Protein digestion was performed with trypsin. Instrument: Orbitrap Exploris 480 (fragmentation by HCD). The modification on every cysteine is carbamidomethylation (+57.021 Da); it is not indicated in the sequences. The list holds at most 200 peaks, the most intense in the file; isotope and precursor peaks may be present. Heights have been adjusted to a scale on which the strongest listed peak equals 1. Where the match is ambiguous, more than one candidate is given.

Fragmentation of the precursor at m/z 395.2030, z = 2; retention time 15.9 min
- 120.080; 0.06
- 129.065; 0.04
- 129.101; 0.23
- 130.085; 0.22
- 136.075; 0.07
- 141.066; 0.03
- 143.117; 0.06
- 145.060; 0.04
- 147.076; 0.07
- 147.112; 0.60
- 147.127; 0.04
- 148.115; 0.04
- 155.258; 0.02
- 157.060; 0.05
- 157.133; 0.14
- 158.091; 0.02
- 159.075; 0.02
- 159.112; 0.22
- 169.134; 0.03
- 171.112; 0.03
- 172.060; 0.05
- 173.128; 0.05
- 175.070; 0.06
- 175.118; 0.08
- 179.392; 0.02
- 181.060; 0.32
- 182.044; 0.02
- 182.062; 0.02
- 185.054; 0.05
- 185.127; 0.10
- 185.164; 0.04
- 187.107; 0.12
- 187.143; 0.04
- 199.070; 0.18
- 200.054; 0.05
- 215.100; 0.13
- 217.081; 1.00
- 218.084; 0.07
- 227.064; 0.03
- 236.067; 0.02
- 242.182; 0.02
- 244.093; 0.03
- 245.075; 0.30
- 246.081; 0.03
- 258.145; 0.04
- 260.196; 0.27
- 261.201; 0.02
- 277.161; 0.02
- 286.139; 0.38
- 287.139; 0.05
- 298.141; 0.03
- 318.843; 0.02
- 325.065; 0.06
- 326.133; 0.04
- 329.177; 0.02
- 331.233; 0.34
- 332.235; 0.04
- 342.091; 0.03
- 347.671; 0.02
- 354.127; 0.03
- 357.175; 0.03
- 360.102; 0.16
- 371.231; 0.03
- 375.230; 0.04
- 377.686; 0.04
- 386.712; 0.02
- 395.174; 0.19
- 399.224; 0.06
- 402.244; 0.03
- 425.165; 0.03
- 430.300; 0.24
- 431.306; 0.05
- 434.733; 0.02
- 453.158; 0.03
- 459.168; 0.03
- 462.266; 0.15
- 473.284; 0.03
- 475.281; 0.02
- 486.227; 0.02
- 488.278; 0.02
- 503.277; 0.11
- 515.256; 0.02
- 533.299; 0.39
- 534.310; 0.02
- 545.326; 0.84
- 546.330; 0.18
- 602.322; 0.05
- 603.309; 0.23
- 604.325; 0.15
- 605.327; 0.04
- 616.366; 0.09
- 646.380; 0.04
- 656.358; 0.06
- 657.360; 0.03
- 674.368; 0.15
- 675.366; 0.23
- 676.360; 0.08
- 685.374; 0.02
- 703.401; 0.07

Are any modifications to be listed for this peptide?
Modifications to report: none.

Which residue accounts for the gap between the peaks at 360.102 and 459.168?
Observed 99.066, residue mass 99.068, matched to valine (V).

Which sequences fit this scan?
  DEDVAIK 0.99

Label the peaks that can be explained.
129.10: y1-H2O
130.09: y1-NH3
143.12: int. VA-CO
147.11: y1
148.12: y1 M+1
157.13: int. AI-CO
171.11: int. VA
185.13: int. AI
187.11: int. DV-CO
215.10: int. DV
217.08: a2
218.08: a2 M+1
227.06: b2-H2O
245.08: b2
246.08: b2 M+1
260.20: y2
261.20: y2 M+1
286.14: int. DVA
287.14: int. DVA M+1
329.18: y6-NH3++
331.23: y3
332.24: y3 M+1
342.09: b3-H2O
360.10: b3
399.22: int. DVAI
430.30: y4
431.31: y4 M+1
459.17: b4
545.33: y5
546.33: y5 M+1
656.36: y6-H2O
657.36: y6-H2O M+1
674.37: y6

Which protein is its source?
LIM zinc-binding domain-containing protein (tag-273, A0A061AD47), residues 750 to 756.

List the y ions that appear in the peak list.
y1, y2, y3, y4, y5 and y6.